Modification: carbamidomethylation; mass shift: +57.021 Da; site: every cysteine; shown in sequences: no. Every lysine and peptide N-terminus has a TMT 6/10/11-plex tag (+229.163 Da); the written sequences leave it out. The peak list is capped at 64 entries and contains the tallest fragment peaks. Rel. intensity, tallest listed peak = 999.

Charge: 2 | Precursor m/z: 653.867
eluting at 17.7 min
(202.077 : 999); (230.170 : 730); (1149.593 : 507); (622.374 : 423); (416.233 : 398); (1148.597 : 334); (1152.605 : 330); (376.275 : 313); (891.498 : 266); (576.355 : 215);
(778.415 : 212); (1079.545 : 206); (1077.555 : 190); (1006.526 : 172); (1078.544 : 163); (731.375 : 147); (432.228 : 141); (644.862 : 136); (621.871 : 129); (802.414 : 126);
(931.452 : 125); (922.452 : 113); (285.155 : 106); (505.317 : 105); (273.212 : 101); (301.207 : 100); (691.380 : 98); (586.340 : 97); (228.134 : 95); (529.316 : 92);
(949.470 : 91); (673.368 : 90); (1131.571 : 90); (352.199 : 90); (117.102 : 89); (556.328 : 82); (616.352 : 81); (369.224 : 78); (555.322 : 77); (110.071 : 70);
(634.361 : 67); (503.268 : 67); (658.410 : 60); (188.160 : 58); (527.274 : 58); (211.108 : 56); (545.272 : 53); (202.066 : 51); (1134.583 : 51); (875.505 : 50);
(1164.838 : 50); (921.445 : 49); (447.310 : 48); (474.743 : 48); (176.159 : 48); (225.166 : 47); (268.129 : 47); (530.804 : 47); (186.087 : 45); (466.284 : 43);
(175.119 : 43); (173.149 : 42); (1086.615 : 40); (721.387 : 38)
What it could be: {"ADIGSEEK": "confident"}
Calculated monoisotopic mass: 1305.7182 Da; Cleavages seen: 7 of 7; Protein match: DUF3828 domain-containing protein (EU348_08765, A0A411DLK9); Observed mass: 1305.719 Da; Order not shown by the fragments: none
Matched peaks:
230.170 → whole tag
273.212 → a1
301.207 → b1
352.199 → y4-H2O^2+
376.275 → y1
416.233 → b2
505.317 → y2
529.316 → b3
586.340 → b4
616.352 → y3-H2O
634.361 → y3
644.862 → parent-H2O^2+
673.368 → b5
721.387 → y4
778.415 → y5
802.414 → b6
891.498 → y6
931.452 → b7
1006.526 → y7

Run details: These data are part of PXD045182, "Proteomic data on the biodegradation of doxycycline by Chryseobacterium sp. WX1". This sample is of Chryseobacterium sp. P567 origin. Experimental condition: strain: WX1; material: cells; time: 24 h; medium: doxycycline degradation medium. The proteins had been digested by trypsin. Instrument and fragmentation method: Orbitrap Exploris 480, HCD.